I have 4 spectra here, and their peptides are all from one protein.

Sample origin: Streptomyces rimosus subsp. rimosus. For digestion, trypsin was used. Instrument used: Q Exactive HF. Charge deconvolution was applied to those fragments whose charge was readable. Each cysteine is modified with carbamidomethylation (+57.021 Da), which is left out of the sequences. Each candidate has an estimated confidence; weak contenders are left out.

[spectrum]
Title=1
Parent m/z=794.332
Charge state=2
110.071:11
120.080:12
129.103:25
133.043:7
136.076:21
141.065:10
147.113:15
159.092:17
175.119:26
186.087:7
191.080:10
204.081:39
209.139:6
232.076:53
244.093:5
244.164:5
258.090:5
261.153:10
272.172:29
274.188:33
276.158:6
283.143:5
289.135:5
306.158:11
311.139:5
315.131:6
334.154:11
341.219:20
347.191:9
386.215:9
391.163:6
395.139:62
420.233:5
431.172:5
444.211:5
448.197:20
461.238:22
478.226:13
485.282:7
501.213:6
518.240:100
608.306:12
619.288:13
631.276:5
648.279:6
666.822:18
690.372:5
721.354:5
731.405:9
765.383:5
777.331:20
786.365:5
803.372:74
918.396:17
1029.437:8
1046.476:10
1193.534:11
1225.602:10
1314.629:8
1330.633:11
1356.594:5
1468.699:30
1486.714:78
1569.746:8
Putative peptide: CAYFQDPSTPCNK (very strong)
Assignments: 120.080 -> imm. F, 129.103 -> y1-H2O, 133.043 -> a1, 136.076 -> imm. Y, 147.113 -> y1, 204.081 -> a2, 232.076 -> b2, 244.093 -> int(QD), 258.090 -> int(PC), 261.153 -> y2, 283.143 -> int(YF-CO), 311.139 -> int(YF), 391.163 -> int(FQD), 395.139 -> b3, 501.213 -> y4-NH3, 518.240 -> y4, 619.288 -> y5, 803.372 -> y7, 918.396 -> y8, 1029.437 -> y9-NH3, 1193.534 -> y10, 1356.594 -> y11

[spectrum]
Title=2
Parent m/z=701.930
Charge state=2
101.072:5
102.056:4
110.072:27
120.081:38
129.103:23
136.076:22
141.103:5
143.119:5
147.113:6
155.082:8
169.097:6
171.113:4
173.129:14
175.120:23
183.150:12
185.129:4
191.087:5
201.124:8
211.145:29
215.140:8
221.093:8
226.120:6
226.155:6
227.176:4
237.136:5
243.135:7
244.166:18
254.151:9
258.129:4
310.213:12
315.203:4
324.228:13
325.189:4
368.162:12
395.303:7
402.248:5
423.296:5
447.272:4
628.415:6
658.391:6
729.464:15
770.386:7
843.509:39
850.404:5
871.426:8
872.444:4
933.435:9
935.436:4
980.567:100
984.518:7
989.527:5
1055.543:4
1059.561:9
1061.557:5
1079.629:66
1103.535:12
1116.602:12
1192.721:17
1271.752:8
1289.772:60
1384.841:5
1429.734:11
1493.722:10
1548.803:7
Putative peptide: IPLVHNTLAAVVR (very strong)
Assignments: 110.072 -> imm. H, 143.119 -> int(AV-CO), 171.113 -> int(AV), 175.120 -> y1, 183.150 -> a2, 185.129 -> int(LA), 211.145 -> b2, 215.140 -> int(TL), 237.136 -> int(VH), 310.213 -> int(PLV), 324.228 -> b3, 395.303 -> a4, 423.296 -> b4, 447.272 -> int(PLVH), 628.415 -> y6, 729.464 -> y7, 843.509 -> y8, 980.567 -> y9, 1079.629 -> y10, 1192.721 -> y11, 1271.752 -> y12-H2O, 1289.772 -> y12

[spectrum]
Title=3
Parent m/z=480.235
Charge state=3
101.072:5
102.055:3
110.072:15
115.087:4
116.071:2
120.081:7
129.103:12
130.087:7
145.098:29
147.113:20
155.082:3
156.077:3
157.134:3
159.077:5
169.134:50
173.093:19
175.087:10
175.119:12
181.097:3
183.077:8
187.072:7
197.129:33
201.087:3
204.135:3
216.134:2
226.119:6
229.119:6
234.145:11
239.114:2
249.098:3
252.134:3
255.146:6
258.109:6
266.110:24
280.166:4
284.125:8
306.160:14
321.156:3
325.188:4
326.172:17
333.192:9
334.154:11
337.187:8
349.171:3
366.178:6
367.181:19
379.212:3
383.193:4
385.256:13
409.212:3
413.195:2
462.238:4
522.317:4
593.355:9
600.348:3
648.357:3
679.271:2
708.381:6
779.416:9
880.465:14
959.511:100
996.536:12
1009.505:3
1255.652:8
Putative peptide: TAADAETADAHPLR (very strong)
Assignments: 102.055 -> imm. E, 110.072 -> imm. H, 145.098 -> a2, 155.082 -> b2-H2O, 173.093 -> b2, 175.119 -> y1, 216.134 -> a3, 226.119 -> b3-H2O, 258.109 -> int(AAD), 385.256 -> y3, 522.317 -> y4, 593.355 -> y5, 708.381 -> y6, 779.416 -> y7, 880.465 -> y8, 1009.505 -> y9

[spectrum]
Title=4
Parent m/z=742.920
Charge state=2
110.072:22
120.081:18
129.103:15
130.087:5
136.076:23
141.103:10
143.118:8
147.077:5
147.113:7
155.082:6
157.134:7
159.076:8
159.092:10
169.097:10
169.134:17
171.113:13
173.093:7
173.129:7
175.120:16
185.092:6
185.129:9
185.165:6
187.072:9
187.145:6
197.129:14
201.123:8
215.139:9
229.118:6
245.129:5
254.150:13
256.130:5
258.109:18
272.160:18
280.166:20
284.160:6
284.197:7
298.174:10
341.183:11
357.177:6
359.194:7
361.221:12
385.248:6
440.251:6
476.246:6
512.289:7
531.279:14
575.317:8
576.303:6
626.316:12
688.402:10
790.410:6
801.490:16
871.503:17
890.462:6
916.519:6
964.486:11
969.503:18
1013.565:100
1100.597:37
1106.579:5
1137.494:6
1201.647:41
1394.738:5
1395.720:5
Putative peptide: LGITSPDLLVDVSR (very strong)
Assignments: 143.118 -> a2, 171.113 -> b2, 175.120 -> y1, 245.129 -> y2-NH3, 254.150 -> int(GIT-H2O), 272.160 -> int(GIT), 284.197 -> b3, 359.194 -> int(GITS), 361.221 -> y3, 385.248 -> b4, 476.246 -> y4, 575.317 -> y5, 688.402 -> y6, 801.490 -> y7, 916.519 -> y8, 1013.565 -> y9, 1100.597 -> y10, 1201.647 -> y11

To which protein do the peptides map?
4-hydroxybenzoyl-CoA reductase subunit beta (hcrB2, A0ABY3ZBE9).

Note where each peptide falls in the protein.
LGITSPDLLVDVSR (40-53), CAYFQDPSTPCNK (119-131), TAADAETADAHPLR (293-306), IPLVHNTLAAVVR (312-324).

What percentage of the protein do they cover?
54 of its 338 residues (16%).